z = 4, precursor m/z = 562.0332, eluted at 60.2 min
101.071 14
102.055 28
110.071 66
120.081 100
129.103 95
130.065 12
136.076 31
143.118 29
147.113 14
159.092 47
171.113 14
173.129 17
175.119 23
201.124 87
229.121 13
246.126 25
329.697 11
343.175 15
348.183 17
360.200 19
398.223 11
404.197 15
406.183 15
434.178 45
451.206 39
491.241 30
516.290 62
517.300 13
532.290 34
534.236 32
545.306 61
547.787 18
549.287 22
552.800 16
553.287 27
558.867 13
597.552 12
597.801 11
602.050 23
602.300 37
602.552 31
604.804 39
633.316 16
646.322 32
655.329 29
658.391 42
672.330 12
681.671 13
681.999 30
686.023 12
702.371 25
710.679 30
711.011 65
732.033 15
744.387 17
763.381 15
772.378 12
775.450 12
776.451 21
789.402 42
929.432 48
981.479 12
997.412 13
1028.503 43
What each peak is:
102.055  imm. E
110.071  imm. H
120.081  imm. F
159.092  imm. W
175.119  y1
343.175  y3-NH3
360.200  y3
491.241  b9++
516.290  y5
547.787  b10++
604.804  b11++
646.322  b12-H2O++
655.329  b12++
702.371  y6
763.381  b14-H2O++
772.378  b14++
789.402  y7
981.479  b9
Shortlist: {"LTGRHETADINTFSWGVANR": "very likely, 90%"}
Modifications: none
Chemical formula: C97H149N31O31
Precursor error: +0.1 ppm
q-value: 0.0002
Precursor neutral mass: 2244.104 Da
Likely also present: AVTREDAEGVIGAELR (3+), giving b2 171.113, y5 545.306, y6 658.391, b6 672.330, b9 929.432, b10 1028.503

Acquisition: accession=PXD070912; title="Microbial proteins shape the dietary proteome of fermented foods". Conditions of this sample: material: tempeh; extract: SDS lysate, S-Trap tryptic peptides. Proteins were subjected to digestion with trypsin. Peptides were fragmented with HCD and the spectra were recorded on Orbitrap Exploris 480.